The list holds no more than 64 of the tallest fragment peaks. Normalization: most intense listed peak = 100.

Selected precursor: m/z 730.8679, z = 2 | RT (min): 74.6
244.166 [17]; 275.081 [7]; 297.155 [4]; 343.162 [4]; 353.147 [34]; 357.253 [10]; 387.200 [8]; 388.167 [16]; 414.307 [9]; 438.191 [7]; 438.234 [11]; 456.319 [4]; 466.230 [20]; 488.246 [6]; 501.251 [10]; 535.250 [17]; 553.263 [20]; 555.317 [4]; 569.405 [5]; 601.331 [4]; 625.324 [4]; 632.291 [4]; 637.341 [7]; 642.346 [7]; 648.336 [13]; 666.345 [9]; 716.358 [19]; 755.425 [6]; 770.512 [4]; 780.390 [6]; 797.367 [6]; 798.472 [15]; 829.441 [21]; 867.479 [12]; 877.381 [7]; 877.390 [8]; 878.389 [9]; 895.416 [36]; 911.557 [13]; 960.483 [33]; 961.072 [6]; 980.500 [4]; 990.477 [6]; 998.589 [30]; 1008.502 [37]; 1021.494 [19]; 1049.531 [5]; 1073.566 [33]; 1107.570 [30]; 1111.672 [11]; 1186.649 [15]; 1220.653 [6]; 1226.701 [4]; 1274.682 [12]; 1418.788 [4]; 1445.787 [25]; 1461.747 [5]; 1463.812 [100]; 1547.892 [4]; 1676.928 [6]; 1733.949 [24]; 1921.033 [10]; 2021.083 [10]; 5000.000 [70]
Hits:
  NC[Carbamidomethyl]ILMLDLTPDR (fair)
  NC[Carbamidomethyl]LLMLDLTPDR (speculative)
The sequence fits with Ile and with Leu.
Annotated peaks, taking the likeliest candidate:
ion	m/z
b2	275.081
y3	387.200
b3	388.167
y4	488.246
b4	501.251
y5	601.331
b5	632.291
y6	716.358
y7	829.441
y8	960.483
y9	1073.566
y10	1186.649

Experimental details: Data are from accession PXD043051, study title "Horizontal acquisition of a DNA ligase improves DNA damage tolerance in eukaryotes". Source organism: Adineta vaga. Experimental condition: material: whole animal soluble protein extract. Cleavage enzyme: trypsin. The mass spectrometer used for acquisition was timsTOF Pro.